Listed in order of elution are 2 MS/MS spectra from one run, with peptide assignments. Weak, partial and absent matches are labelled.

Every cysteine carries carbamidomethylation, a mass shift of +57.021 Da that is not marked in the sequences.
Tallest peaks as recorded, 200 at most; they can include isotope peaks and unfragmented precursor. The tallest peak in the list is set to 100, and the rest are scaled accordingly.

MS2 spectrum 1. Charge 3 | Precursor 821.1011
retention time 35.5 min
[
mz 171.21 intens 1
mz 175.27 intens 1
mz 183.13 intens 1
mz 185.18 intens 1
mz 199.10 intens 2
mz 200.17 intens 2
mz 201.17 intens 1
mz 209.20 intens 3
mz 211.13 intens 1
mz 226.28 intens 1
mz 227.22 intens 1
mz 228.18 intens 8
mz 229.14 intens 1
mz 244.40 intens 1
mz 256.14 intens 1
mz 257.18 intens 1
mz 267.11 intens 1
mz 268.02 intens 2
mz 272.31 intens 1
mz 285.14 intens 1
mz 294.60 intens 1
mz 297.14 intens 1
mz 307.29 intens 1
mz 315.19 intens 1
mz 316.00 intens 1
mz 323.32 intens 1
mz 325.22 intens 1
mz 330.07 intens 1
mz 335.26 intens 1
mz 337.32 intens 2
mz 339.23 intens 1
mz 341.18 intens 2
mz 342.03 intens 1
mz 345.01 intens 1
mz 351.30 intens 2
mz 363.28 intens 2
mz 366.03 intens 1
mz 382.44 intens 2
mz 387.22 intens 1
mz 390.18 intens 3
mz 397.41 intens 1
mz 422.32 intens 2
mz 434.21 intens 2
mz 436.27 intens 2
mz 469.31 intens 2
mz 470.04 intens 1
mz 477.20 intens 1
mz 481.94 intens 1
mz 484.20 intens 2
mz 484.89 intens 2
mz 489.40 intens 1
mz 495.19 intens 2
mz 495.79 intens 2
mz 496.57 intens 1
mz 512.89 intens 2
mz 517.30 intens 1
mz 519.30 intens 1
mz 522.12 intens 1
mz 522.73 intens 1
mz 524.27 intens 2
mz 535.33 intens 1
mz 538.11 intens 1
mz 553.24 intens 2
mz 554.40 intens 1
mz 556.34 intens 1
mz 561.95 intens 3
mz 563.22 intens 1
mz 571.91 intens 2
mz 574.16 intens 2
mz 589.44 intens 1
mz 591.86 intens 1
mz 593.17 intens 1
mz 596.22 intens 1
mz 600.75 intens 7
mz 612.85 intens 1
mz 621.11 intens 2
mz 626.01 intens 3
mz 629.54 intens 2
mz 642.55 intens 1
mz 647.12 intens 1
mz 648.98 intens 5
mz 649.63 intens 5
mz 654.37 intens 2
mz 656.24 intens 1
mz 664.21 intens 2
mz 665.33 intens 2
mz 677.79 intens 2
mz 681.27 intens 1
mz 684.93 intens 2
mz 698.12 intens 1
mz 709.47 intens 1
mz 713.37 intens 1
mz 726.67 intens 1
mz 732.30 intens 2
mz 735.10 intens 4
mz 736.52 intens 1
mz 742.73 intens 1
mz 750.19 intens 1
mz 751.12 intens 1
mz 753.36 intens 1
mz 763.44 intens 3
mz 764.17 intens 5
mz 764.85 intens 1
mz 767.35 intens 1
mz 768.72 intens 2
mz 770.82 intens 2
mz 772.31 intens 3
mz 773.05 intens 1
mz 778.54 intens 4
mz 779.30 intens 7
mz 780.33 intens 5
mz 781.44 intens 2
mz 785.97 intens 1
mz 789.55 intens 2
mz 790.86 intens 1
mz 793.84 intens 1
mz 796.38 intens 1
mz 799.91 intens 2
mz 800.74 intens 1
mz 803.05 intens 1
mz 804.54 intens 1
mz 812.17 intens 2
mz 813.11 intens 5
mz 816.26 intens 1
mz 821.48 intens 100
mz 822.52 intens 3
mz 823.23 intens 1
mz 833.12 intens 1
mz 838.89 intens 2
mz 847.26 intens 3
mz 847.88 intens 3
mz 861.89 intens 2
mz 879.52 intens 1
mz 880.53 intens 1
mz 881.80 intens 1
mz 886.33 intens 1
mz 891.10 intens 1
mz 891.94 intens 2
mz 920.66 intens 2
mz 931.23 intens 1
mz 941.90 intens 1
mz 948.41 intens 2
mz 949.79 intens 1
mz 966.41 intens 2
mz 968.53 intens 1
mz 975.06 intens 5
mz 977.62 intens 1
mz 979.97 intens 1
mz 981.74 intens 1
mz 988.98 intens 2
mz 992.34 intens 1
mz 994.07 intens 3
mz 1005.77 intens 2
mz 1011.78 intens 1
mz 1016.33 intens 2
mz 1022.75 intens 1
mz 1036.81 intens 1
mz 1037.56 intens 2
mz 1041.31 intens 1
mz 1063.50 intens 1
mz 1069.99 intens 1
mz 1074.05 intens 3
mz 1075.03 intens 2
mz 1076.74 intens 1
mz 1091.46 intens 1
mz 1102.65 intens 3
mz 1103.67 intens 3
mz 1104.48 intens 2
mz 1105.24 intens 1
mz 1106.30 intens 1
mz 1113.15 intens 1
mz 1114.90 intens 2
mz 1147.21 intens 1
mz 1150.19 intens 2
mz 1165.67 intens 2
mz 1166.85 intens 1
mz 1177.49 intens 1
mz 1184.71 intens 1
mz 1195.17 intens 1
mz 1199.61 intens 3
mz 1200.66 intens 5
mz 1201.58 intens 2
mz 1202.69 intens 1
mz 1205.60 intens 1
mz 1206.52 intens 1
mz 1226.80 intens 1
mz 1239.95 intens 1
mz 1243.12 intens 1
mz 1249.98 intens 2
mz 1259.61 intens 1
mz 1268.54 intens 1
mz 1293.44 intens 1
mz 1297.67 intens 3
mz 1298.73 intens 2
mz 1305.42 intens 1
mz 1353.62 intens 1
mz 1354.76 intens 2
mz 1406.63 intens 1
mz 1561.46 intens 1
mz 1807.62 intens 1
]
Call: NLSPTPASPNQGPPPQ[Deamidated]VPVSPGPPK [tentative]; or NLSPTPASPNQGPPPQVPVSPGPPK selected as M+1 [speculative]; or NLSPTPASPN[Deamidated]QGPPPQVPVSPGPPK [speculative]; or NLSPTPASPNQ[Deamidated]GPPPQVPVSPGPPK [speculative]
Explained peaks under the best match: y5+ = 495.19 | y8+ +PVS = 778.54 | y11+ +PQ[Deamidated]V = 1103.67 | y12+ +P = 1200.66 | y12++ = 600.75 | y13+ +P = 1297.67 | y13++ = 649.63 | y14+ +G = 1354.76 | y17++ +PNQ = 847.88 | y20++ +PAS = 975.06 | y22++ +PT = 1074.05 | b2+ +NL = 228.18 | b3+ +S = 315.19 | y2-NH3+ = 227.22 | b2-NH3+ = 211.13 | y11+ M+1 = 1104.48 | y12+ M+1 = 1201.58 | y13+ M+1 = 1298.73

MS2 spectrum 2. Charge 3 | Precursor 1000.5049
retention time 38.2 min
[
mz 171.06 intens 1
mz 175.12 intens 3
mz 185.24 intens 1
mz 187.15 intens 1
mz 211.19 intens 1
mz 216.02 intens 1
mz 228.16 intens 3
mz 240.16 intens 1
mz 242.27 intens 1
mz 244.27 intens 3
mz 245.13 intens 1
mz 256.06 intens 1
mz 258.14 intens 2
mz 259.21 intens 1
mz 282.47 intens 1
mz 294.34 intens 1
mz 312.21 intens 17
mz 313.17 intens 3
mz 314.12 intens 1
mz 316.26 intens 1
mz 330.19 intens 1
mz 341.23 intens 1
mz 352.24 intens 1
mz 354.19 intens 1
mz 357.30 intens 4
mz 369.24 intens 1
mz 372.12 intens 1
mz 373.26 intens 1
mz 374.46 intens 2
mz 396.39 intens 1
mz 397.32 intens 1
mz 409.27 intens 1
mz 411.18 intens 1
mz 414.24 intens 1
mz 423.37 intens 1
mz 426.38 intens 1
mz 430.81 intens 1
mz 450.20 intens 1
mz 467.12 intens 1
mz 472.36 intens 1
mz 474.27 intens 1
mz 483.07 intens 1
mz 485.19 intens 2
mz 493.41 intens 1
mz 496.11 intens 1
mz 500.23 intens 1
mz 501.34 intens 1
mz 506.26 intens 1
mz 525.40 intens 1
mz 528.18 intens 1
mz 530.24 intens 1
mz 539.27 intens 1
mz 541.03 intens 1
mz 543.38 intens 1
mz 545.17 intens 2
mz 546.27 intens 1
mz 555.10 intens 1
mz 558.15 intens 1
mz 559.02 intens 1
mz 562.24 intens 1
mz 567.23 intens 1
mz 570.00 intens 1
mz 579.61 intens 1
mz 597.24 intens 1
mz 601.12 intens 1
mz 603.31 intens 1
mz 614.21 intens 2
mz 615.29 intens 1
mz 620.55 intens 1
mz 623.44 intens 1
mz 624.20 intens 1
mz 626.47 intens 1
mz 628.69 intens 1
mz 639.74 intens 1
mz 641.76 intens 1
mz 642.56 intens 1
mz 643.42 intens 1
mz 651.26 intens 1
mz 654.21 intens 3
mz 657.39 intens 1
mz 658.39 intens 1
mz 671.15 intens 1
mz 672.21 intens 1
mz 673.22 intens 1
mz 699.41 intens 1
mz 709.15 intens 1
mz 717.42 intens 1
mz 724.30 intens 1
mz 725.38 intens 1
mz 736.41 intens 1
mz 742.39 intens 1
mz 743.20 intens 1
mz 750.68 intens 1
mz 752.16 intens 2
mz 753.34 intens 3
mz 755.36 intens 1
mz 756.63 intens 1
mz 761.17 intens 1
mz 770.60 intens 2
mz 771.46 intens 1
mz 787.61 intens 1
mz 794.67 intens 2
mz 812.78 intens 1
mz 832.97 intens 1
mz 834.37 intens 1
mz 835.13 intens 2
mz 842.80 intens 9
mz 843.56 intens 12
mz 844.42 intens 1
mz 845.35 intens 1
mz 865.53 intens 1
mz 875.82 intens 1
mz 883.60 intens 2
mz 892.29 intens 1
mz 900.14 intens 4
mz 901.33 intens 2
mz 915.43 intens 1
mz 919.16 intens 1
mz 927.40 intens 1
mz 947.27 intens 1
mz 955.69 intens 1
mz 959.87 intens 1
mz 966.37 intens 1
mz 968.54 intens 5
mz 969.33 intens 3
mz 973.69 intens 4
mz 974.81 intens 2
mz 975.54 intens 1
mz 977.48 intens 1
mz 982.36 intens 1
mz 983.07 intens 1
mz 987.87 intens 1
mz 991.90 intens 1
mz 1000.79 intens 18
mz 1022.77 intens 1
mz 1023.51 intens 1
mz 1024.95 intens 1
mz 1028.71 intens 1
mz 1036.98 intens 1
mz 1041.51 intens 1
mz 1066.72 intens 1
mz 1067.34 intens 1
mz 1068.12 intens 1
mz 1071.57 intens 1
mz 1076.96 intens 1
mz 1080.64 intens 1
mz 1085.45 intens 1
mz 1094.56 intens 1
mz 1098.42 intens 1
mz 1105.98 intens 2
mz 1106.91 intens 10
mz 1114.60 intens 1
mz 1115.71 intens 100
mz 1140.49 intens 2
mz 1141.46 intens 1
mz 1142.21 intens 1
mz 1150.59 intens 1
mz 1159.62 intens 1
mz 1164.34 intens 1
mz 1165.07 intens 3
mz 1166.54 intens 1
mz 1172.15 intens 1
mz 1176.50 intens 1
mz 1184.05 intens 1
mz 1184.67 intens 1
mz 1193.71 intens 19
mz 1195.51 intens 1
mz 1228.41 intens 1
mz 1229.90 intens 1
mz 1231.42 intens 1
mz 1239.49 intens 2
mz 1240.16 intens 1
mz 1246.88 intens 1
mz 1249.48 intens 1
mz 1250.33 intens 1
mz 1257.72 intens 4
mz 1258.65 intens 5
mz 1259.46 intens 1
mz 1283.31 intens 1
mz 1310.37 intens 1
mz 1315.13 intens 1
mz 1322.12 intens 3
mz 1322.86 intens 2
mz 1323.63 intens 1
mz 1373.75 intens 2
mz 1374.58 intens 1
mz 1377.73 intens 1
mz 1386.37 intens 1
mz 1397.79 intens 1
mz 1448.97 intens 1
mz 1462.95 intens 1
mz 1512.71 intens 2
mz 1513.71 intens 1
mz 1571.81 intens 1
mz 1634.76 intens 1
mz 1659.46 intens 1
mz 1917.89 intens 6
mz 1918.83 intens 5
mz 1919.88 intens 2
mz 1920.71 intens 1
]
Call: LNEQEGVPSVFNPPPSRPLQ[Deamidated]VNTADHR [tentative]; or LNEQEGVPSVFNPPPSRPLQVN[Deamidated]TADHR [speculative]; or LNEQEGVPSVFN[Deamidated]PPPSRPLQVNTADHR [speculative]
The doubt is over which residue is modified.
Explained peaks under the best match: y1+ +R = 175.12 | y2+ +H = 312.21 | y15++ = 843.56 | y20++ = 1115.71 | y21++ +V = 1165.07 | y22++ +G = 1193.71 | y24++ +QE = 1322.12 | b2+ +LN = 228.16 | b4+ +EQ = 485.19 | b18++ = 973.69 | b7-NH3+ = 753.34 | y20-H2O++ or y20-NH3++ = 1106.91

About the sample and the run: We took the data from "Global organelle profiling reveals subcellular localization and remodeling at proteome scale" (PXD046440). Organisms in this study: Homo sapiens and Human coronavirus OC43. The study maps the subcellular location of human proteins by immuno-capture of organelles and subcellular structures from HEK293 cells carrying CRISPR-introduced endogenous tags, followed by mass spectrometry. It also profiles how protein localization changes after infection with coronavirus OC43. A centrifugation-based nuclear/organelle/cytosol fractionation complements the immunoprecipitations. The sample: strain: HEK293; material: cells. The enzyme used for digestion was trypsin. The measurements used Orbitrap Fusion Lumos as the mass spectrometer and HCD for fragmentation. Fragment m/z values are accurate only to about 0.5.